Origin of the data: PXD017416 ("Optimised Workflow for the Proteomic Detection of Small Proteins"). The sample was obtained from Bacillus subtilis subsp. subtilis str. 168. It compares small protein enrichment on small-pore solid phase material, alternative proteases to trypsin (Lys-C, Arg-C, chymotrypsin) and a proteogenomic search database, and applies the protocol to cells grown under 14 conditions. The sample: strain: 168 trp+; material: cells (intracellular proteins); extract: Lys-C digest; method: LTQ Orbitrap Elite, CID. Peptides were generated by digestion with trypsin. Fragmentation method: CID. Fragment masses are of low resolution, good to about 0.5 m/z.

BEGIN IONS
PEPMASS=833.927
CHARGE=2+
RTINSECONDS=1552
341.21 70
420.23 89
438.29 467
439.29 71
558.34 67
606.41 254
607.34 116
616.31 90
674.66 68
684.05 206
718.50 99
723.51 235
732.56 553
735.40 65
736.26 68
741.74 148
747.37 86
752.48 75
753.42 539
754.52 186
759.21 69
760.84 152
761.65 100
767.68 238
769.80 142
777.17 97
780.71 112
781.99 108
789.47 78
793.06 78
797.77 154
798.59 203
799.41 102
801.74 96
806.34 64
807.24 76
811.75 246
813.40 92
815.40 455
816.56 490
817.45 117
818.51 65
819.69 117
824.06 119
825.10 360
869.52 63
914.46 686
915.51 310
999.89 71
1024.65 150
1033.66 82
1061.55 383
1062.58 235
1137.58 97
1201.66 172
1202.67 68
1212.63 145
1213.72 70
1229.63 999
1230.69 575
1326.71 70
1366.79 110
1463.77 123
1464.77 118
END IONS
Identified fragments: 341.21 is y2 | 420.23 is y3-H2O | 438.29 is y3 | 439.29 is y3 isotope | 606.41 is y5 | 607.34 is y5 isotope | 684.05 is y11(2+) | 735.40 is y6-H2O | 753.42 is y6 | 754.52 is y6 isotope | 777.17 is y12(2+) | 825.10 is prec-H2O(2+) | 914.46 is b7 | 915.51 is b7 isotope | 1024.65 is y8 | 1061.55 is b8 | 1062.58 is b8 isotope | 1137.58 is y9 | 1201.66 is a10 | 1212.63 is b10-NH3 | 1213.72 is b10-NH3 isotope | 1229.63 is b10 | 1230.69 is b10 isotope | 1326.71 is b11 | 1366.79 is y11
Proposed peptide: NWTQIRDFPAPH[Carbamidomethyl]K
ID confidence: 0.70
Measured neutral mass: 1665.839 Da